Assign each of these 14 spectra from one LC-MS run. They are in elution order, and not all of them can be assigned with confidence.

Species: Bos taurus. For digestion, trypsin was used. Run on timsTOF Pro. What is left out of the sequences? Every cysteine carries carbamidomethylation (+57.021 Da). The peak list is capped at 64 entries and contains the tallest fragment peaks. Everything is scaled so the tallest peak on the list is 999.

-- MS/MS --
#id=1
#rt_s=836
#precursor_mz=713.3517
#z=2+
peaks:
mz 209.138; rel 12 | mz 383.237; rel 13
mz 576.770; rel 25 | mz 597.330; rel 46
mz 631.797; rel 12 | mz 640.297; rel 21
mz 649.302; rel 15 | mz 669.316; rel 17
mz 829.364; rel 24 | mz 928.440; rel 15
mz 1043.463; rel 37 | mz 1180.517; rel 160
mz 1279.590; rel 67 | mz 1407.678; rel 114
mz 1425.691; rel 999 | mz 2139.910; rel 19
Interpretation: AELDREDVDHVK - strong
Chemical formula: C59H96N18O23
Error: -0.5 ppm
Bonds covered: 5 of 11
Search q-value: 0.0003
Protein match: Cadherin-1 (CDH1, Q6R8F2)
Species: Bos taurus
Peak assignments: 383.24 = y3, 597.33 = y5, 631.80 = b11-NH3^2, 640.30 = b11^2, 669.32 = y11-NH3^2, 829.36 = b7, 928.44 = b8, 1043.46 = b9, 1180.52 = b10, 1279.59 = b11, 1425.69 = prec

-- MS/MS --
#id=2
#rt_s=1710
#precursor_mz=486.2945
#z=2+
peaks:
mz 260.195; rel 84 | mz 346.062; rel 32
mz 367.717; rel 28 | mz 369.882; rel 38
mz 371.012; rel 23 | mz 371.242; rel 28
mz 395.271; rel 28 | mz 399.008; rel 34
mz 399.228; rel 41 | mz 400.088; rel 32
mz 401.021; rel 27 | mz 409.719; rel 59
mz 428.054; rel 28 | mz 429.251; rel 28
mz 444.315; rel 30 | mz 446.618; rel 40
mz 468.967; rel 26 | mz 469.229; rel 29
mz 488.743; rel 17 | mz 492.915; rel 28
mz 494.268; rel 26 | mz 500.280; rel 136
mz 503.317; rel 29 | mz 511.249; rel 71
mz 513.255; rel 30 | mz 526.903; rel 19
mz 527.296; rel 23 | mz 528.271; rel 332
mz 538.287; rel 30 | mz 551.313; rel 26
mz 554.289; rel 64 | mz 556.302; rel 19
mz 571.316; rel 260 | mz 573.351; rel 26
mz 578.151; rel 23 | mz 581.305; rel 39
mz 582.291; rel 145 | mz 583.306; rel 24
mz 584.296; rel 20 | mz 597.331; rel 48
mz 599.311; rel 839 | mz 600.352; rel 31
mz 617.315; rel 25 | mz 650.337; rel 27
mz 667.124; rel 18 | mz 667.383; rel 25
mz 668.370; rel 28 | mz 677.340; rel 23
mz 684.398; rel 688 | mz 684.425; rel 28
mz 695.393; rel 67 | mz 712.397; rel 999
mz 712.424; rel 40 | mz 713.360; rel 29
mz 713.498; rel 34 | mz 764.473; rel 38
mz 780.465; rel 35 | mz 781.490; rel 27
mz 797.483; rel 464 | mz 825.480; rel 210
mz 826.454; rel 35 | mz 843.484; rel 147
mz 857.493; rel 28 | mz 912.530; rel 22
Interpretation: RELEALLK - very strong
Chemical formula: C43H78N12O13
Error: -6.9 ppm
Bonds covered: 5 of 7
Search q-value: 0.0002
Protein match: Dihydroorotate dehydrogenase (quinone), mitochondrial (DHODH, Q5E9W3)
Species: Bos taurus
Peak assignments: 260.20 = y2, 371.24 = a3, 399.23 = b3, 444.32 = y4, 500.28 = a4, 511.25 = b4-NH3, 528.27 = b4, 571.32 = a5, 573.35 = y5, 581.31 = b5-H2O, 582.29 = b5-NH3, 599.31 = b5, 684.40 = a6, 712.40 = b6, 797.48 = y7-H2O, 825.48 = b7

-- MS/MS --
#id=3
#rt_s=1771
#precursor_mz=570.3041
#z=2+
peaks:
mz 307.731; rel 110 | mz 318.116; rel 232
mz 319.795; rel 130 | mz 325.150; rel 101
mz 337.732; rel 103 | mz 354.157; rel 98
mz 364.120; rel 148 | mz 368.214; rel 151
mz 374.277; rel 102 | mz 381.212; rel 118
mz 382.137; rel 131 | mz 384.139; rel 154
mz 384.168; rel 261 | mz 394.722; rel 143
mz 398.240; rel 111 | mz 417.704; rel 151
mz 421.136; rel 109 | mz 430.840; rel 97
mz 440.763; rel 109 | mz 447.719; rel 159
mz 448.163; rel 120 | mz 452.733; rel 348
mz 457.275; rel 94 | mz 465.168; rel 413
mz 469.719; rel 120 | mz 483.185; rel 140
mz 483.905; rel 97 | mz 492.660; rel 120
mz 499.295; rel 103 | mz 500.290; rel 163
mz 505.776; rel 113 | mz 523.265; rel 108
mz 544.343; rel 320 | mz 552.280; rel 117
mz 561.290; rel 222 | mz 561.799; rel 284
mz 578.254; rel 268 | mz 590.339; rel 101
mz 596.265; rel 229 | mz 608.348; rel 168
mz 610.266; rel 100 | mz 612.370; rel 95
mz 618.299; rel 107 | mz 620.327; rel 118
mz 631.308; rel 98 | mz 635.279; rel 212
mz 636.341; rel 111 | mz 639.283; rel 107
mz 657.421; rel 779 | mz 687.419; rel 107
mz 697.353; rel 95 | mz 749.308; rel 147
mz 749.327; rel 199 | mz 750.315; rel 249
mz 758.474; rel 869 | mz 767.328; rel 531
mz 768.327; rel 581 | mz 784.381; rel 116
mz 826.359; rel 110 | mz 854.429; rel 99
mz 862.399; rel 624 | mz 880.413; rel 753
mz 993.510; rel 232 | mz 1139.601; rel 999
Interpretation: EDHTLGNIIK - very strong
Chemical formula: C49H82N14O17
Error: -4.0 ppm
Bonds covered: 5 of 9
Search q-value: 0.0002
Protein match: DNA-directed RNA polymerase II subunit RPB11 (POLR2J, Q32P79)
Species: Bos taurus
Peak assignments: 364.12 = b3-H2O, 382.14 = b3, 384.17 = b7^2, 398.24 = LGNI internal, 465.17 = b4-H2O, 483.19 = b4, 544.34 = y5, 578.25 = b5-H2O, 596.27 = b5, 635.28 = b6-H2O, 657.42 = y6, 758.47 = y7, 767.33 = b7, 862.40 = b8-H2O, 880.41 = b8, 1139.60 = prec

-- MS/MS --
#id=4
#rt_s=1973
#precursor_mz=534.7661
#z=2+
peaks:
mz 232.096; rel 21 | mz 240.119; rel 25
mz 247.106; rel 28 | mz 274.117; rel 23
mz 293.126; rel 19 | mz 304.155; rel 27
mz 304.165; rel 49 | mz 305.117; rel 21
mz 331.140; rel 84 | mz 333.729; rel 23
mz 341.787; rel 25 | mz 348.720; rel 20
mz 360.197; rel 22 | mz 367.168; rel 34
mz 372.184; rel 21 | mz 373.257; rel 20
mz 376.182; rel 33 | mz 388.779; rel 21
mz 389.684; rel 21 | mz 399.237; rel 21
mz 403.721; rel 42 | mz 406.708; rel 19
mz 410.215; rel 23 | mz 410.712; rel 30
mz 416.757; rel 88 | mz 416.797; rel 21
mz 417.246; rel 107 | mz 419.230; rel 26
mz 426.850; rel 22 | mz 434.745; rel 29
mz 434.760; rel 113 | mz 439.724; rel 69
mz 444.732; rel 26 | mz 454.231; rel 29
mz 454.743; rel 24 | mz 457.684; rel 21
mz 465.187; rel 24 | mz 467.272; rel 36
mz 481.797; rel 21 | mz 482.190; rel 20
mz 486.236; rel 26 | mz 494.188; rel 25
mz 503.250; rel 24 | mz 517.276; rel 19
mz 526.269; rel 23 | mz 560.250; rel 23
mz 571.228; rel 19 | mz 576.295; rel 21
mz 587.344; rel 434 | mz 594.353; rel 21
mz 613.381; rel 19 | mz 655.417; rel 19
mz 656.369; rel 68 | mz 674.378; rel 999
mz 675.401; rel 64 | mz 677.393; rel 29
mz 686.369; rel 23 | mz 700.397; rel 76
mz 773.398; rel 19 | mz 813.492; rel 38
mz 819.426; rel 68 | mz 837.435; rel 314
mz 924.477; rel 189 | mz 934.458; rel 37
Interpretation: GSSYSGLLER - very strong
Chemical formula: C45H73N13O17
Error: -6.6 ppm
Bonds covered: 6 of 9
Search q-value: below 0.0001
Protein match: NAD kinase 2, mitochondrial (NADK2, A0A3Q1LR42)
Species: Bos taurus
Peak assignments: 232.10 = b3, 304.17 = y2, 399.24 = y3-H2O, 410.22 = y7-H2O^2, 410.71 = y7-NH3^2, 417.25 = y3, 419.23 = y7^2, 454.23 = y8-NH3^2, 482.19 = b5, 587.34 = y5, 656.37 = y6-H2O, 674.38 = y6, 819.43 = y7-H2O, 837.44 = y7, 924.48 = y8

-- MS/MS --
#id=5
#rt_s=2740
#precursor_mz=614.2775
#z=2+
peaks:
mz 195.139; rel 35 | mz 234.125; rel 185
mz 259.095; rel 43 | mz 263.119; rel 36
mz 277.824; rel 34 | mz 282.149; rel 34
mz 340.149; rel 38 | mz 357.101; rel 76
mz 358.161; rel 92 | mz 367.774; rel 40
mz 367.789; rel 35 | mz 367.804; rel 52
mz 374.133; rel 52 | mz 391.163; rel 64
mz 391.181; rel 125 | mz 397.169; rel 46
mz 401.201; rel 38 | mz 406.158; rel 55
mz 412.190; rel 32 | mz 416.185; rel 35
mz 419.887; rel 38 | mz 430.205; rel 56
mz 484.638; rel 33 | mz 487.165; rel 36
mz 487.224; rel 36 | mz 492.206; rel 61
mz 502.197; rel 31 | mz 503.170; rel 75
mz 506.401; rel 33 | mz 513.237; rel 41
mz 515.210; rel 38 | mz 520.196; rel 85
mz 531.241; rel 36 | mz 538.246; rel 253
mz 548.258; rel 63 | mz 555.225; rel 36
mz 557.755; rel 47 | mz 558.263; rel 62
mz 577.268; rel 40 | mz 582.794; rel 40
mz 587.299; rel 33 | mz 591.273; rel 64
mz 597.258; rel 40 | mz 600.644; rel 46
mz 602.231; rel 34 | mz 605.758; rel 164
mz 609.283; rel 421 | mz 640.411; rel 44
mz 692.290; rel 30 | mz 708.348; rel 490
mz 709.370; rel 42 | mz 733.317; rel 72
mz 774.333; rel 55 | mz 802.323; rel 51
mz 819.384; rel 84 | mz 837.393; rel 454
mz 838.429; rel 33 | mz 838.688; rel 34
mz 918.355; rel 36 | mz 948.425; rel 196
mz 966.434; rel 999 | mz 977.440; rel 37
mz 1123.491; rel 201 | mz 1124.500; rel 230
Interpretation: NFEEVAFDEK - very strong
Chemical formula: C55H78N12O20
Error: -4.1 ppm
Bonds covered: 6 of 9
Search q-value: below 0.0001
Protein match: Protein disulfide-isomerase (P4HB, P05307)
Species: Bos taurus
Peak assignments: 234.13 = a2, 374.13 = b3-NH3, 391.16 = b3, 391.18 = y3, 406.16 = FEE internal, 492.21 = a4, 502.20 = b4-H2O, 503.17 = b4-NH3, 520.20 = b4, 538.25 = y4, 548.26 = y9-H2O^2, 591.27 = y5-H2O, 602.23 = b5-NH3, 605.76 = prec-NH3^2, 609.28 = y5, 708.35 = y6, 819.38 = y7-H2O, 837.39 = b7, 948.43 = y8-H2O, 966.43 = y8

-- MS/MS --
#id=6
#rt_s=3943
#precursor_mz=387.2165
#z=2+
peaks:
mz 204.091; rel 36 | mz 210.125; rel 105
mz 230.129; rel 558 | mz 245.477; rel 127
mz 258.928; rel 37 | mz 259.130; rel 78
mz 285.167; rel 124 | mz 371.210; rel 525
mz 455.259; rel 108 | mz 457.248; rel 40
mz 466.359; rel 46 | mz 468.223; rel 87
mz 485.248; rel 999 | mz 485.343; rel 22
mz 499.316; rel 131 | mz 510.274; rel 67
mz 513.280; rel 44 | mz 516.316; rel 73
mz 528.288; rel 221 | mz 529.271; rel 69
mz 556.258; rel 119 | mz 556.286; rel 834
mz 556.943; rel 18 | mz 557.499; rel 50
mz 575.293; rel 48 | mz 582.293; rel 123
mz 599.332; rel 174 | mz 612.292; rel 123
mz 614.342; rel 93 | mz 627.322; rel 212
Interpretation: RQEAAAK - very weak
Peak assignments: 285.17 = b2, 468.22 = b4-NH3, 485.25 = b4, 528.29 = a5, 556.29 = b5, 627.32 = b6

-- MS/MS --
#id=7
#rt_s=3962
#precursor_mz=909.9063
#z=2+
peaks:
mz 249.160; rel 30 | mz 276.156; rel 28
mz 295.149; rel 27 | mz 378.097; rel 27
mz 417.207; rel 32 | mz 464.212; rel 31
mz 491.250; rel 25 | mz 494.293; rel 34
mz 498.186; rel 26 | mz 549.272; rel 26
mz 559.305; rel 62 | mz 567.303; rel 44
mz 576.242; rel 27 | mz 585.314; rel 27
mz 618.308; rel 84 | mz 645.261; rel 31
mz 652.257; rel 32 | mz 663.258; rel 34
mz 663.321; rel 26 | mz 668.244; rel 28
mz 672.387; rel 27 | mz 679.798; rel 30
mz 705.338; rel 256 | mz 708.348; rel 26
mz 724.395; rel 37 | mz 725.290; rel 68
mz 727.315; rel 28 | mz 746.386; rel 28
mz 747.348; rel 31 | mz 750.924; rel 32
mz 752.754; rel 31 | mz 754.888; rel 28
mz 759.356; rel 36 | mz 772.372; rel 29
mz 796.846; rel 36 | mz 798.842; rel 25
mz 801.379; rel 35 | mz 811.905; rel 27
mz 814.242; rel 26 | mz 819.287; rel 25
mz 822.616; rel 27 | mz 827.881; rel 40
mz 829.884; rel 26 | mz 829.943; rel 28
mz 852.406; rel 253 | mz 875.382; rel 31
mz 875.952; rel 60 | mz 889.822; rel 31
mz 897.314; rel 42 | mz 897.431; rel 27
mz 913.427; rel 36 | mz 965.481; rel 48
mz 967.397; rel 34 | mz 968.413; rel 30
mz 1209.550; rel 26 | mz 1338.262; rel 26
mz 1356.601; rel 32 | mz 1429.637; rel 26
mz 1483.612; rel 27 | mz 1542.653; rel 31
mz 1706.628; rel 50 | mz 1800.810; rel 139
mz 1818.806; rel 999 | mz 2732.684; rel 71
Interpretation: YLADM(ox)DELFSQVDEK - very strong
Chemical formula: C79H119N17O30S
Error: -2.7 ppm
Bonds covered: 9 of 14
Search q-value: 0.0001
Peak assignments: 249.16 = a2, 276.16 = y2, 378.10 = DM(ox)D internal, 618.31 = y5, 705.34 = y6, 725.29 = b6, 727.32 = y12-H2O^2, 852.41 = y7, 965.48 = y8, 967.40 = b8, 1209.55 = y10, 1356.60 = y11, 1542.65 = y13, 1818.81 = prec

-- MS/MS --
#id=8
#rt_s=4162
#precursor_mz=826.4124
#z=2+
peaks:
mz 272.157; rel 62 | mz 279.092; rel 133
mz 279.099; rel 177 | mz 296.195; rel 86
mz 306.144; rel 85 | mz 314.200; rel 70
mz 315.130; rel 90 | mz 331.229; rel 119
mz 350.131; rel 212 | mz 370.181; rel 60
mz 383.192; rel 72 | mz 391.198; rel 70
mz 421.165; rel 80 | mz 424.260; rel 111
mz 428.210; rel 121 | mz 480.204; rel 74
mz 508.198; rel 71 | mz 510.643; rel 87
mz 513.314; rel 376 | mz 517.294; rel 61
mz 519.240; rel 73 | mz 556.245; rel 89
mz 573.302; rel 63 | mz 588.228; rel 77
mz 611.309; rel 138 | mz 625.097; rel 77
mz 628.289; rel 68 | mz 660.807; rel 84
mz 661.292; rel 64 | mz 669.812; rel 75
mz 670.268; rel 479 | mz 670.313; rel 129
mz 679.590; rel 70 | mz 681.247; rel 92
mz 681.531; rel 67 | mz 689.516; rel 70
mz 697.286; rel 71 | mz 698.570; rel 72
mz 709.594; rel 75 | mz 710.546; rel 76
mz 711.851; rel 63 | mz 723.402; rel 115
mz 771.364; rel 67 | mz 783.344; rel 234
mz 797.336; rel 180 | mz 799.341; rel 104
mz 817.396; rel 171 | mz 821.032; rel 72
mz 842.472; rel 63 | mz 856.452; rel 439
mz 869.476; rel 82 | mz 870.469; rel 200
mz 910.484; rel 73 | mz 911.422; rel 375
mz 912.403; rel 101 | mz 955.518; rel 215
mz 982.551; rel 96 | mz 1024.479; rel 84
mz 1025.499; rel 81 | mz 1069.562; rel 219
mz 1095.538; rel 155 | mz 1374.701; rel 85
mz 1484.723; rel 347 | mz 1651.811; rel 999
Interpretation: LSLQDALQISSDSM(ox)K - strong
Chemical formula: C68H118N18O27S
Error: -1.9 ppm
Bonds covered: 6 of 14
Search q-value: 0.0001
Protein match: Up-regulator of cell proliferation (URGCP, A0JN92)
Species: Bos taurus
Peak assignments: 296.20 = b3-H2O, 315.13 = QDA internal, 424.26 = b4-H2O, 428.21 = LQDA internal, 519.24 = y5-CH4SO, 611.31 = b6-NH3, 660.81 = y12-H2O^2, 661.29 = y12-NH3^2, 669.81 = y12^2, 670.27 = y6, 723.40 = b7-H2O, 783.34 = y7, 817.40 = prec-H2O^2, 869.48 = b8, 911.42 = y8, 982.55 = b9, 1024.48 = y9, 1095.54 = y10, 1651.81 = prec
Likely also present: DYAAYNVLDDPQLR, charge 2, m/z 826.90; its peaks: 350.13 = b3, 513.31 = y4, 856.45 = y7, 955.52 = y8, 1069.56 = y9, 1374.70 = y12

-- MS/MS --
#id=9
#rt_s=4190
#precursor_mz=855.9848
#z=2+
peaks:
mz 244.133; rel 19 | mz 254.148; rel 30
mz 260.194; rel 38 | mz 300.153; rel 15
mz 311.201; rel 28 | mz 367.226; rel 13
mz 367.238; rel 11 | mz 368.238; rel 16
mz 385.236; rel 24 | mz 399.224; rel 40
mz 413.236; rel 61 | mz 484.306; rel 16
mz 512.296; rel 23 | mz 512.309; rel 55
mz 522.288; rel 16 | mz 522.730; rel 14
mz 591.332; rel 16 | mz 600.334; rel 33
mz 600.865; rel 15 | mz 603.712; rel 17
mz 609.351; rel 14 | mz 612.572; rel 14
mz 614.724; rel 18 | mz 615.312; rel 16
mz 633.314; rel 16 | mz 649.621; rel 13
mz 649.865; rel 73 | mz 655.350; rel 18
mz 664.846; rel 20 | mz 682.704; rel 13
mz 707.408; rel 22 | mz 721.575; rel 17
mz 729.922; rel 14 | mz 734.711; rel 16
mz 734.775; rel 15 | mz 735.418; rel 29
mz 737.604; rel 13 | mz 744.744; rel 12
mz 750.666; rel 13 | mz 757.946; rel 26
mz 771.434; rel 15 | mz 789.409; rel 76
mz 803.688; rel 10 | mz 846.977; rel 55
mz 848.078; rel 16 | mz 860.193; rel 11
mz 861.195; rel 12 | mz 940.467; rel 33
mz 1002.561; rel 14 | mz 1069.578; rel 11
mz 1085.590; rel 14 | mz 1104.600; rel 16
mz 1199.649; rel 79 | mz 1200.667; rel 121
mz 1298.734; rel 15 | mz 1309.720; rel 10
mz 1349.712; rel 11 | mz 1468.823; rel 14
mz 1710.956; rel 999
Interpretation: ELGIVPTVIRDEELK - very strong
Chemical formula: C76H131N19O25
Error: -0.8 ppm
Bonds covered: 8 of 14
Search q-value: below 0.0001
Protein match: Probable aminopeptidase NPEPL1 (NPEPL1, A0AAF6DME4)
Species: Bos taurus
Peak assignments: 260.19 = y2, 300.15 = b3, 413.24 = b4, 484.31 = a5, 512.31 = b5, 591.33 = y10-H2O^2, 600.33 = y10^2, 609.35 = b6, 633.31 = y5, 649.87 = y11^2, 789.41 = y6, 846.98 = prec-H2O^2, 1085.59 = y9-NH3, 1199.65 = y10, 1298.73 = y11, 1468.82 = y13, 1710.96 = prec

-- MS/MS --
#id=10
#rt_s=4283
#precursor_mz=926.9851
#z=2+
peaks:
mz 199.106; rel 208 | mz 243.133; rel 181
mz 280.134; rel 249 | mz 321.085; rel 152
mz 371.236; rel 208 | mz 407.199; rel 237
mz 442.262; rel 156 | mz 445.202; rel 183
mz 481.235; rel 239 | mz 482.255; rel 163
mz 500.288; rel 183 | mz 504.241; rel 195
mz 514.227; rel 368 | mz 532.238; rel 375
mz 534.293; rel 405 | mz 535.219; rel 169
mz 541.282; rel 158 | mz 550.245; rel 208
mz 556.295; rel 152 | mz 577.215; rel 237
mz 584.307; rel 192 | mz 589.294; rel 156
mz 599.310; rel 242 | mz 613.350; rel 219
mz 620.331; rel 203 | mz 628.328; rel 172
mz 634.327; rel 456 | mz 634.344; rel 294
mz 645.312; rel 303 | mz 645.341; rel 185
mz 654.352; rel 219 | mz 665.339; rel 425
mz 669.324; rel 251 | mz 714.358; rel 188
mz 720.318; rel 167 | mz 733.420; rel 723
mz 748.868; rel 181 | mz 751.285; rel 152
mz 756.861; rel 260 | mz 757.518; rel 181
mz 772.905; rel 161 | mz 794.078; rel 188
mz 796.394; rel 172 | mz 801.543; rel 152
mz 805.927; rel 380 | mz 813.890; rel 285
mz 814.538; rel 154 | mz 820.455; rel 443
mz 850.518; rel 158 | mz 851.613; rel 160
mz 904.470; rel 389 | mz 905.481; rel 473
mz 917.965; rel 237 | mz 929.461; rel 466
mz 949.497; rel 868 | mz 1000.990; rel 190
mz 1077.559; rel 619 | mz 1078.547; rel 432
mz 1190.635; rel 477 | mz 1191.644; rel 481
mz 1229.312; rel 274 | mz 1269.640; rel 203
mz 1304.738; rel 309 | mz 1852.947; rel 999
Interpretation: ELYGSILQESPQVVYK - strong
Chemical formula: C85H133N19O27
Error: -3.3 ppm
Bonds covered: 7 of 15
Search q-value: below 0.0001
Protein match: Phosphatidate cytidylyltransferase, mitochondrial (TAMM41, Q32L81)
Species: Bos taurus
Peak assignments: 243.13 = b2, 442.26 = SILQ internal, 445.20 = b4-H2O, 532.24 = b5-H2O, 550.25 = b5, 645.31 = b6-H2O, 733.42 = y6, 805.93 = y14^2, 820.46 = y7, 904.47 = b8, 917.97 = prec-H2O^2, 949.50 = y8, 1077.56 = y9, 1190.64 = y10, 1191.64 = y10 M+1

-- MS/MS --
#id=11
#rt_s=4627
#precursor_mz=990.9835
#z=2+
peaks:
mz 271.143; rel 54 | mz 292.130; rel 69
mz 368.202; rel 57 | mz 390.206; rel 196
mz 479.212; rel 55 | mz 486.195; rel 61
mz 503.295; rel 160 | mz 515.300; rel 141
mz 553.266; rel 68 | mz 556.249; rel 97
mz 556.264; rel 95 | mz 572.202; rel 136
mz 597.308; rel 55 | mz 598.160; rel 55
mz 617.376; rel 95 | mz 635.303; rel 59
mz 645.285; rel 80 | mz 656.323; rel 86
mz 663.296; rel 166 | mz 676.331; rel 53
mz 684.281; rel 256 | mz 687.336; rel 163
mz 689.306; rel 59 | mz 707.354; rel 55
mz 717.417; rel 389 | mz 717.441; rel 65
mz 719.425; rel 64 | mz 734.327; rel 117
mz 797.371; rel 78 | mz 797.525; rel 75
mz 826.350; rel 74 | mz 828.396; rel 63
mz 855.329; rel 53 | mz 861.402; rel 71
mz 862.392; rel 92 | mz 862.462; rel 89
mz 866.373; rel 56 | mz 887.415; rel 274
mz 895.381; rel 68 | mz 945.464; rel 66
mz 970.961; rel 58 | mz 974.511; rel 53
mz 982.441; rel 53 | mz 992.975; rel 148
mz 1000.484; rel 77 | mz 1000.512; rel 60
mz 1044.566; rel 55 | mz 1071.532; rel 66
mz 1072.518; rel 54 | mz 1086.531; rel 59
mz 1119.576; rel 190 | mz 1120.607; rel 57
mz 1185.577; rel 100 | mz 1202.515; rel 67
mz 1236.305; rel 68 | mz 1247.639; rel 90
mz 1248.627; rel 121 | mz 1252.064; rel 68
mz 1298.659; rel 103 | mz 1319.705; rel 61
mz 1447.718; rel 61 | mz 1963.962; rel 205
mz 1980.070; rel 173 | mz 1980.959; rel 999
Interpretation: ELYQEAQECLTLLSQR - strong
Chemical formula: C84H137N23O30S
Error: -4.9 ppm
Bonds covered: 7 of 15
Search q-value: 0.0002
Protein match: Metaxin-1 (MTX1, Q2TBS1)
Species: Bos taurus
Peak assignments: 390.21 = y3, 503.30 = y4, 635.30 = a5, 645.29 = b5-H2O, 663.30 = b5, 717.42 = y6, 734.33 = b6, 861.40 = y14-NH3^2, 862.39 = b7, 1119.58 = y9, 1247.64 = y10, 1447.72 = y12, 1980.96 = prec

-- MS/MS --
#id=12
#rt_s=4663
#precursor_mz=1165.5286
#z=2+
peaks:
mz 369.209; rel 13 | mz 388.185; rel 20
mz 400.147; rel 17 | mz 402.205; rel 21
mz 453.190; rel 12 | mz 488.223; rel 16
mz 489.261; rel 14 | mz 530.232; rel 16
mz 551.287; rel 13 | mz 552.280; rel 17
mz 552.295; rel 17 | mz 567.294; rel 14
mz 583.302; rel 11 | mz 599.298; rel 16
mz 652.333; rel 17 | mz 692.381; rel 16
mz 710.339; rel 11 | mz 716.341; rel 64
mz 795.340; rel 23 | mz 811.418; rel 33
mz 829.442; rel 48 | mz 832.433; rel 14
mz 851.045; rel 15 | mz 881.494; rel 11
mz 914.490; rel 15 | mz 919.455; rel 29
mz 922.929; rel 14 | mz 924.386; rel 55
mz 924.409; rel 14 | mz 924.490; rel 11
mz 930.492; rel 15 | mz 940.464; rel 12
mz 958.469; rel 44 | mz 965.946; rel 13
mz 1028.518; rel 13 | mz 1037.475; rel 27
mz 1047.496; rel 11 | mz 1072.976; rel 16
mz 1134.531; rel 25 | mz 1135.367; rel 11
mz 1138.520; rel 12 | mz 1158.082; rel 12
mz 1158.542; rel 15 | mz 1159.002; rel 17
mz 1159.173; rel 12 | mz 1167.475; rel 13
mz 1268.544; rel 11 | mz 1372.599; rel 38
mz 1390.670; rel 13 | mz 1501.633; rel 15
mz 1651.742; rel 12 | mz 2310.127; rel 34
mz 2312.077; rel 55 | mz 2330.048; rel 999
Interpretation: SVVDSLDIESM(ox)TIEDEYSGPK - strong
Chemical formula: C98H156N22O41S
Error: -4.0 ppm
Bonds covered: 8 of 20
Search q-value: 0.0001
Protein match: Serine/threonine-protein phosphatase (PPP5C, F1N719)
Species: Bos taurus
Peak assignments: 551.29 = y5, 583.30 = b6-H2O, 716.34 = b7, 795.34 = y7, 811.42 = b8-H2O, 829.44 = b8, 924.39 = y8, 940.46 = b9-H2O, 958.47 = b9, 1037.48 = y9, 1138.52 = y10, 1268.54 = y11-NH3, 1372.60 = y12, 1501.63 = y13, 2330.05 = prec

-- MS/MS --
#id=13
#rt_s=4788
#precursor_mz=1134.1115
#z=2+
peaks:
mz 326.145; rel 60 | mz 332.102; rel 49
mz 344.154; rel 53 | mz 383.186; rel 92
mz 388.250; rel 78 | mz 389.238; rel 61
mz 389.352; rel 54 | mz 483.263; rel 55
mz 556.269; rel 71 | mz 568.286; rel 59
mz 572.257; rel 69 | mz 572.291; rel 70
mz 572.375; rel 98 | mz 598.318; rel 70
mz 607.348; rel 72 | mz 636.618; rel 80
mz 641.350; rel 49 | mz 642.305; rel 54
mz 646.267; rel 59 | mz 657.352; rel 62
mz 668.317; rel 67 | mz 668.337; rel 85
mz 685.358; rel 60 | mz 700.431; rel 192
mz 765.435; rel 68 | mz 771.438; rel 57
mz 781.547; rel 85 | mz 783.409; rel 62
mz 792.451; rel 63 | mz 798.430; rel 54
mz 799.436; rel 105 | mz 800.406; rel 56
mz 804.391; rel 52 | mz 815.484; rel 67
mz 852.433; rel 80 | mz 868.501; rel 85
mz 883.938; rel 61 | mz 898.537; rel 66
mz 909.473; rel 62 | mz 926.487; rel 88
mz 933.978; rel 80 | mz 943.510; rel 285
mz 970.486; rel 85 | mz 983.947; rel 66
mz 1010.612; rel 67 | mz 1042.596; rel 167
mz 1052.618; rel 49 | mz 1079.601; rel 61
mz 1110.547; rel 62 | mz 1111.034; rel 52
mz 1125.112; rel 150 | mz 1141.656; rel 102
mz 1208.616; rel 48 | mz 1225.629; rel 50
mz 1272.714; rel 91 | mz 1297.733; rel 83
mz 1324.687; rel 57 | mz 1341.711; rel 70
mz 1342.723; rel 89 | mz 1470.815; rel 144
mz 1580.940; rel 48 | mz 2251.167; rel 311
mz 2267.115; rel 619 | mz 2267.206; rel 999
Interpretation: TNQIDLLQAEVVENQAIIQK - very strong
Chemical formula: C98H167N27O34
Error: -3.7 ppm
Bonds covered: 11 of 19
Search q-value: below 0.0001
Protein match: Golgin B1 (GOLGB1, A0AAA9SMB5)
Species: Bos taurus
Peak assignments: 326.15 = b3-H2O, 344.15 = b3, 388.25 = y3, 572.26 = b5, 572.38 = y5, 657.35 = a6, 668.32 = b6-NH3, 685.36 = b6, 700.43 = y6, 783.41 = y14-NH3^2, 798.43 = b7, 909.47 = b8-NH3, 926.49 = b8, 943.51 = y8, 1042.60 = y9, 1125.11 = prec-H2O^2, 1141.66 = y10, 1208.62 = b11-NH3, 1225.63 = b11, 1324.69 = b12, 1341.71 = y12, 1342.72 = y12 M+1, 2267.21 = prec

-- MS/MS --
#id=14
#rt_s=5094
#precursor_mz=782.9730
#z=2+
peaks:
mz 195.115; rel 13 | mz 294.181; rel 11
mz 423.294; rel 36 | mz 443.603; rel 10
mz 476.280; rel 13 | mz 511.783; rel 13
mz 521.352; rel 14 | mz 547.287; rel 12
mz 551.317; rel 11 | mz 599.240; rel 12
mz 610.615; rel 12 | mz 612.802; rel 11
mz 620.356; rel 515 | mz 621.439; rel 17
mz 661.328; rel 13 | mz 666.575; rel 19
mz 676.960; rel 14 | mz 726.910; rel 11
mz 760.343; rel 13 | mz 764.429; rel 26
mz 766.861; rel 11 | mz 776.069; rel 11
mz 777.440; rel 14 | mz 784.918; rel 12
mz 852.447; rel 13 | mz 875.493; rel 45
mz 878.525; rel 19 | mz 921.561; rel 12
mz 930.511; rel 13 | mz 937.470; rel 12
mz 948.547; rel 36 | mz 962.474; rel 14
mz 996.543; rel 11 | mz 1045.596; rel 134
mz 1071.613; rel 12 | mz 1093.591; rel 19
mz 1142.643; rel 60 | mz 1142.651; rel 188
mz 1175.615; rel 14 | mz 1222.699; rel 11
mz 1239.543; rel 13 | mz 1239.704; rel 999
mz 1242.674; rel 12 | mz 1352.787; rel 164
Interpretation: LVLPPPALTAAGVFAK - strong
Chemical formula: C76H125N17O18
Error: -4.7 ppm
Bonds covered: 6 of 15
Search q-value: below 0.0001
Protein match: DNA ligase (LIG1, A0A3S5ZPU0)
Species: Bos taurus
Peak assignments: 423.29 = b4, 551.32 = PPALTA internal, 620.36 = y13^2, 764.43 = y8, 948.55 = y10, 1045.60 = y11, 1142.65 = y12, 1239.70 = y13, 1352.79 = y14